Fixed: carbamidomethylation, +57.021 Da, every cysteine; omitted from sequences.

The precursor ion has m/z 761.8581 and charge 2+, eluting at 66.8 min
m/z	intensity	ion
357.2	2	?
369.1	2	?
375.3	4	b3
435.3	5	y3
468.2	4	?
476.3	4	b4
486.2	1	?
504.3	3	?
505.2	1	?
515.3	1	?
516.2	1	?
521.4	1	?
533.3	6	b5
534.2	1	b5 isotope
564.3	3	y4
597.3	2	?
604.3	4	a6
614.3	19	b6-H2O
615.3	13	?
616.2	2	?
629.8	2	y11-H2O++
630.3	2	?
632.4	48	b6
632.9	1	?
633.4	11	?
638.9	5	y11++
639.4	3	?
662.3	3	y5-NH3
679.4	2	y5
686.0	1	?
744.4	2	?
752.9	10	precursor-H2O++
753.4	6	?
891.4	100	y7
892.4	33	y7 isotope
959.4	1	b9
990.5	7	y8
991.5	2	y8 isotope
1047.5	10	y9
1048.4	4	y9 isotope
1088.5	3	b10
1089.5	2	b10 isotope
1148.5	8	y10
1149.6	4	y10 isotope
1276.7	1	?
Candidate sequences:
* VFQTGVPDDEPYR, probability 0.99
PTMs: none | Chemical formula: C68H99N17O23 | Calculated mass: 1521.7100 Da | Protein match: phosphoenolpyruvate carboxylase (AB1Y20_013305, A0AB34IN59) | Residues: 356-368 | Order taken from the database: V1-F2, P7-D8, P11-R13

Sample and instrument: This sample is of Prymnesium parvum origin. The sample: strain: 12B1; material: lyophilized cell pellet; extract: tryptic peptides (urea/SDS lysate). Digestion was done with trypsin. Instrument and fragmentation method: Orbitrap Fusion, CID. Expect fragment mass errors of up to 0.5 m/z.